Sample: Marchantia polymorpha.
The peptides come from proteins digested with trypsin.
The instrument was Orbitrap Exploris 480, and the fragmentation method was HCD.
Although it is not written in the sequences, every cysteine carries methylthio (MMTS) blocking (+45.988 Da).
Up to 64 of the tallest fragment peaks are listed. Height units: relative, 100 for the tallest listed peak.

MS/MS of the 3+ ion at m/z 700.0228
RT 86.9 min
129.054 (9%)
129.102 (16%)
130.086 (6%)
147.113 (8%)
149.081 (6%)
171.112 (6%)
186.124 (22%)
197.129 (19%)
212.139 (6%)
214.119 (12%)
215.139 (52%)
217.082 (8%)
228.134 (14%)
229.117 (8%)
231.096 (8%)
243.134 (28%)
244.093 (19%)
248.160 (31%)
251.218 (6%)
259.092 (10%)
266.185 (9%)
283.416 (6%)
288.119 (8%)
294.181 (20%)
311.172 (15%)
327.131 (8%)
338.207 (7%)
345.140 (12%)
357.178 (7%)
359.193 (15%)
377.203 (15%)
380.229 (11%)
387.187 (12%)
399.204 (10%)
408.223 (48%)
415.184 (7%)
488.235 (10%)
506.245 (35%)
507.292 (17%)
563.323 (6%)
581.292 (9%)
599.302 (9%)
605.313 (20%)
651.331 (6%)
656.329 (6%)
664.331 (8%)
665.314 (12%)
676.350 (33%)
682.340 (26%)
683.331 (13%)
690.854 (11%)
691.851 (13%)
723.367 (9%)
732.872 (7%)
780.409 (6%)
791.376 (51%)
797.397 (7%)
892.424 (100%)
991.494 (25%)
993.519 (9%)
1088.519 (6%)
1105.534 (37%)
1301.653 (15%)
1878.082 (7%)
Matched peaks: 147.11 = y(1) +K, 248.16 = y(2) +T, 377.20 = y(3) +E, 506.25 = y(4) +E, 605.31 = y(5) +V, 676.35 = y(6) +A, 791.38 = y(7) +D, 892.42 = y(8) +T, 991.49 = y(9) +V, 1105.53 = y(10) +N, 1301.65 = y(12) +PV, 651.33 = y(12)²⁺, 243.13 = b(2) +EI, 599.30 = b(5) +LNE, 797.40 = b(7) +TP, 993.52 = b(9) +PV, 129.10 = y(1)-H2O, 130.09 = y(1)-NH3, 359.19 = y(3)-H2O, 488.24 = y(4)-H2O, 387.19 = y(7)-H2O²⁺, 690.85 = y(13)-H2O²⁺, 338.21 = b(3)-H2O, 581.29 = b(5)-H2O, 682.34 = b(6)-H2O, 215.14 = a(2), 171.11 = AV internal, 186.12 = VN-CO internal, 197.13 = PV internal, 214.12 = VN internal, 217.08 = TD internal, 228.13 = LN internal, 229.12 = VE internal, 231.10 = ET internal, 244.09 = NE internal, 259.09 = EE internal, 288.12 = TDA internal, 294.18 = PPV internal, 311.17 = PVN internal, 327.13 = NET-H2O internal, 345.14 = NET internal, 357.18 = LNE internal, 408.22 = PPVN internal, 415.18 = DAVE internal, 507.29 = PPVNV internal
What it could be: {"EILNETPPVNVTDAVEETK": "99%"}
Modified residues: none
Molecular formula: C90H148N22O35
Calculated monoisotopic mass: 2097.0477 Da
Matched intensity: 85%
Backbone bonds with an ion: 13 of 18
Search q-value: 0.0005
Protein: Uncharacterized protein (AXG93_163s1270, A0A176VCA7)
Protein positions: 762-780
Species: Marchantia polymorpha
Measured neutral mass: 2097.047 Da